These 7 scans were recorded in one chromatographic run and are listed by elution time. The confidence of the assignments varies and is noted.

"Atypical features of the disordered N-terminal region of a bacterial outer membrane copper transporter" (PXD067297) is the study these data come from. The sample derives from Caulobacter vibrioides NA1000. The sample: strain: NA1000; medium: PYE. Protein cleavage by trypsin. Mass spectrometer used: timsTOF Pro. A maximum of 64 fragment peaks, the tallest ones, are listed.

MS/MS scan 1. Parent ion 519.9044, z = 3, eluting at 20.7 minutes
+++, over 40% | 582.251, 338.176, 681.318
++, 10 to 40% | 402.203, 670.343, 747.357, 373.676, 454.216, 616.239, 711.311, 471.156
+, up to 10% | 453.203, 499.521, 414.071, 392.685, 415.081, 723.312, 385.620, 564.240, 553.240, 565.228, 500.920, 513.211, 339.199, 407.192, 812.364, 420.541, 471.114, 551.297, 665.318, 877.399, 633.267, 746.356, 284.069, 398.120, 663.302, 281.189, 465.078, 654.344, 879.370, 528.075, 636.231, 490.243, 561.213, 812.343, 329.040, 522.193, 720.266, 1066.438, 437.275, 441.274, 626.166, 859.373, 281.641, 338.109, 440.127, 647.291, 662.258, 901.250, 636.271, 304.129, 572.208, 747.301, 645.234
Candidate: LKNM(ox)QDMVEDYR
Confidence: very likely
Not ruled out: none close
PTMs: oxidation on M4
Calculated monoisotopic mass: 1556.6963 Da
Backbone bonds with an ion: 5 of 11
Protein match: Keratin, type II cytoskeletal 1 (KRT1, P04264)
Position in protein: 256-267
Termini: one end was not made by the enzyme
Order not fixed by the main ion series: L1-D6, Y11-R12
Matched peaks: y4 582.251 | y2 338.176 | y5 681.318 | b6^2 373.676 | y3 453.203 | y4-18 564.240 | y4-17 565.228 | b3-17 339.199 | y6 812.364 | b7 877.399 | b6 746.356 | y5-18 663.302 | b7-18 859.373

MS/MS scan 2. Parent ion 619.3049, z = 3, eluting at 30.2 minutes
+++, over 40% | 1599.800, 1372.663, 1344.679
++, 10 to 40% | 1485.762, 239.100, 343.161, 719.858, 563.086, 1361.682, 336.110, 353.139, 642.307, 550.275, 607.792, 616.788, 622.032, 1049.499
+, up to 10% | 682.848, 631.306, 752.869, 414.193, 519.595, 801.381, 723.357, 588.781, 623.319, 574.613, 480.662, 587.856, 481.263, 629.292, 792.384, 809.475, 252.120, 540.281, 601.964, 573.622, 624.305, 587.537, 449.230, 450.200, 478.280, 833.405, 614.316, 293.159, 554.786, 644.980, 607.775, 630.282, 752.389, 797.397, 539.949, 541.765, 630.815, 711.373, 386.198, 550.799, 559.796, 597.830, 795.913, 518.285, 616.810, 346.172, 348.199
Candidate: VENALDKDYQTILNYG
Confidence: likely
Not ruled out: none close
Matched peaks: b14-18 1599.800 | b12-18 1372.663 | b13-18 1485.762 | y2 239.100 | b3 343.161 | y3 353.139 | b6 642.307 | b4 414.193 | b10^2 588.781 | b6-18 624.305 | a6 614.316 | b13^2 752.389

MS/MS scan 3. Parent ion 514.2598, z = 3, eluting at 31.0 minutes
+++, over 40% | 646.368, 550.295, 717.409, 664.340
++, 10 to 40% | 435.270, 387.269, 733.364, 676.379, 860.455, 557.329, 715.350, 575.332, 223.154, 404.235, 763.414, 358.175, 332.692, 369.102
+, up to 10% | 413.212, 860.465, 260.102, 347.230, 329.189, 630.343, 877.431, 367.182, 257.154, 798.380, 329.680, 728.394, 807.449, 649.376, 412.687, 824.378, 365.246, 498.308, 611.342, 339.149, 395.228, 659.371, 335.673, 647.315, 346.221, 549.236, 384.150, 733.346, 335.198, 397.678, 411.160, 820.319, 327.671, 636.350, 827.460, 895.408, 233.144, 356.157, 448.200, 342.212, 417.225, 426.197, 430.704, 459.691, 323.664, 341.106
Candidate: HILADNC(cam)AMQLVR
Confidence: near certain
Not ruled out: none close
PTMs: carbamidomethylation on C7
Calculated monoisotopic mass: 1539.7650 Da
Backbone bonds with an ion: 6 of 12
Protein match: 3-isopropylmalate dehydrogenase (leuB, Q9ABN3)
Position in protein: 216-228
Termini: one end was not made by the enzyme
Order not fixed by the main ion series: H1-A4, M9-Q10, L11-R13
Matched peaks: y5 646.368 | b5 550.295 | y6 717.409 | b6 664.340 | b4 435.270 | y3 387.269 | a2 223.154 | y7 877.431 | b7^2 412.687 | b7 824.378 | y4-17 498.308 | b6-17 647.315 | b3-18 346.221 | b8 895.408 | b2-18 233.144 | b8^2 448.200 | y7-17^2 430.704 | b6-18^2 323.664

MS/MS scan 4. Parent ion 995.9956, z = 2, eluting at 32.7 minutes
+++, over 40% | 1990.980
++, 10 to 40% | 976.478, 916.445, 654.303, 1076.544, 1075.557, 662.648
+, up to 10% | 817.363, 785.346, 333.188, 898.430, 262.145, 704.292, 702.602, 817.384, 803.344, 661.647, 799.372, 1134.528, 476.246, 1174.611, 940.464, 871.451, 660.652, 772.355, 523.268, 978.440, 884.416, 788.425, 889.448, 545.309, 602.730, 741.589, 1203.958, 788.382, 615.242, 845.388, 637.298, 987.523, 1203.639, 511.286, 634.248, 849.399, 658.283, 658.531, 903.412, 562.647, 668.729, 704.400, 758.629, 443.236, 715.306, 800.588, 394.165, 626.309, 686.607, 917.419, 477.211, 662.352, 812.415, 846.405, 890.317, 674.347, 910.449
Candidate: LAN(-nh3)GSIDYVVSTNQNVASR
Confidence: long shot
Not ruled out: none close
Matched peaks: prec 1990.980 | y9 976.478 | b9 916.445 | b7 654.303 | y10 1075.557 | b8 817.363 | y3 333.188 | b9-18 898.430 | b8-18 799.372 | y11 1174.611 | y8-18 871.451 | y8 889.448 | a7 626.309 | y16-18^2 846.405 | y6 674.347

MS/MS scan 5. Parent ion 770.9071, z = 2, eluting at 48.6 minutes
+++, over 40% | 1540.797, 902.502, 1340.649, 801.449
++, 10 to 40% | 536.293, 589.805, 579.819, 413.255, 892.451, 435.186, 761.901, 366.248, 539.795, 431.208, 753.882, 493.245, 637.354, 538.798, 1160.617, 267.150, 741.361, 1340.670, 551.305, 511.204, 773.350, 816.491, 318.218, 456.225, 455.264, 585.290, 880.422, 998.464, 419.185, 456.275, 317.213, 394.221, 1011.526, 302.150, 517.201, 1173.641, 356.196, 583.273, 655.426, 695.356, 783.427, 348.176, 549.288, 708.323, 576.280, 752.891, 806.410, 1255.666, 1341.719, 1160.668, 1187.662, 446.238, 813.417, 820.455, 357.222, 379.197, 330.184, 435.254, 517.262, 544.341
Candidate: TVSGFFTQ(deam)QLNGLK
Confidence: toss-up
Not ruled out: TVSGFFTQQ(deam)LNGLK, long shot
The doubt is over which residue is modified.
Matched peaks for the leading candidate: prec 1540.797 | y8 902.502 | y7 801.449 | y10-18^2 589.805 | prec-18^2 761.901 | y12 1340.670 | y3 317.213 | y5 544.341

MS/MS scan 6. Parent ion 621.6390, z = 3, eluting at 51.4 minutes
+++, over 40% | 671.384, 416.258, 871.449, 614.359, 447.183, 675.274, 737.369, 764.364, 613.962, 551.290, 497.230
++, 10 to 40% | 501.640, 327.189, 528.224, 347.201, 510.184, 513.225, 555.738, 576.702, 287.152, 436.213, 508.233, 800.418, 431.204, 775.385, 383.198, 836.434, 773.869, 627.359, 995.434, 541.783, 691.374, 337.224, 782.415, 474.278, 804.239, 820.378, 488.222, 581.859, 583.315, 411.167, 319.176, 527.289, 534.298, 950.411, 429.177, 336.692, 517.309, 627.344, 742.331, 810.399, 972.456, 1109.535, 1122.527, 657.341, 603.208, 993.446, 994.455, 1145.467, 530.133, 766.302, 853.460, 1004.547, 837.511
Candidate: LGFPFSDPMAEGPTIQR
Confidence: very likely
Not ruled out: none close
PTMs: none
Calculated monoisotopic mass: 1861.9033 Da
Backbone bonds with an ion: 7 of 16
Protein match: Tryptophan synthase alpha chain (trpA, B8H661)
Position in protein: 52-68
Termini: one end was not made by the enzyme
Order not fixed by the main ion series: L1-D7, P8-M9, I15-R17
Matched peaks: y6 671.384 | y3 416.258 | y8 871.449 | y5 614.359 | internal PFSD 447.183 | internal PFSDPM 675.274 | b7 764.364 | y6-18^2 327.189 | y7 800.418 | y7-18 782.415 | internal PMAE 429.177 | y4 517.309 | y8-18 853.460

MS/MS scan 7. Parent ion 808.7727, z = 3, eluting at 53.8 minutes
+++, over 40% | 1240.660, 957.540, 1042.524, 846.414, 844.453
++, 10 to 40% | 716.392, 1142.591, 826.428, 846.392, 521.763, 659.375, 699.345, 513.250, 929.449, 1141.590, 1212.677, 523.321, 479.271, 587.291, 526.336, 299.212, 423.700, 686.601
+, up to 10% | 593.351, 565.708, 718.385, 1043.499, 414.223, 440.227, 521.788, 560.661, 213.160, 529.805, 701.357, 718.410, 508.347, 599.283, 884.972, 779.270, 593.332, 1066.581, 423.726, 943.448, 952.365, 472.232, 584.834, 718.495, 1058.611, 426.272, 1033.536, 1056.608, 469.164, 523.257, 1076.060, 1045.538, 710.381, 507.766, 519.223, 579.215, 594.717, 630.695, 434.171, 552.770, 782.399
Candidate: LVGQM(ox)TAEPVVVQVLQGDNAVLK
Confidence: near certain
Not ruled out: none close
PTMs: oxidation on M5
Calculated monoisotopic mass: 2423.3094 Da
Backbone bonds with an ion: 11 of 22
Protein match: Nucleoside diphosphate kinase (ndk, B8GW43)
Position in protein: 62-84
Termini: one end was not made by the enzyme
Order not fixed by the main ion series: L1-V2, G3-E8, D18-K23
Matched peaks: b12 1240.660 | y9 957.540 | b10 1042.524 | y8 844.453 | y7 716.392 | b8 846.392 | y6 659.375 | b7-18 699.345 | b11 1141.590 | internal PVVVQ 523.321 | y9^2 479.271 | y8-17^2 414.223 | b2 213.160 | b9 943.448 | internal VVVQ 426.272 | y10 1056.608 | internal GQM(ox)T 434.171 | b8-64 782.399